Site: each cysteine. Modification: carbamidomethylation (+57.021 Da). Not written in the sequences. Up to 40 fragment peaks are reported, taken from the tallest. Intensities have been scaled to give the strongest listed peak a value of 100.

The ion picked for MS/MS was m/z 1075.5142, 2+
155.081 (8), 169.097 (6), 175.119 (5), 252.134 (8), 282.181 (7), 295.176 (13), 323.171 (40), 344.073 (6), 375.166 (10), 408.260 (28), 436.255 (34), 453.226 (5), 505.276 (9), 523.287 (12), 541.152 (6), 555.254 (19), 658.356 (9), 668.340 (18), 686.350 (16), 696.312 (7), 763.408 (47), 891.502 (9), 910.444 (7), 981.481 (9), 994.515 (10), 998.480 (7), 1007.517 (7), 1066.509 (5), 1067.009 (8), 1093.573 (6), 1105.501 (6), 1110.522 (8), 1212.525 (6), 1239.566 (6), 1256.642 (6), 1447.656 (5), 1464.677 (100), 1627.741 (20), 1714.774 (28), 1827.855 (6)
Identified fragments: y1 175.12, y3 453.23, y5 696.31, y7 910.44, y8 981.48, y9 1110.52, y10 1239.57, y12 1464.68, y13 1627.74, y14 1714.77, y15 1827.86, y17 2+ 998.48, b2 155.08, b3 252.13, b4 323.17, b5 436.26, b6 523.29, b7 686.35, y12-NH3 1447.66, b6-H2O 505.28, b7-H2O 668.34, a4 295.18, a5 408.26, a7 658.36, precursor-H2O 2+ 1066.51, precursor-NH3 2+ 1067.01, internal PA 169.10, internal PAL 282.18
Assignment: PGPALSYPQEEATLNEMFR
How sure: almost certain, 99%
Modified residues: none | Molecular formula: C95H144N24O31S | Theoretical neutral mass: 2149.0150 Da | From protein: Dickkopf-related protein 3 (DKK3, Q9UBP4) | Protein positions: 34-52 | Protein's organism: Homo sapiens | Precursor neutral mass: 2149.014 Da | Residues the ladder does not order: P1-G2, P8-Q9, T13-L14, N15-E16, M17-F18

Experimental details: The biological material was derived from Homo sapiens. Digestion: trypsin. Fragmentation used: HCD.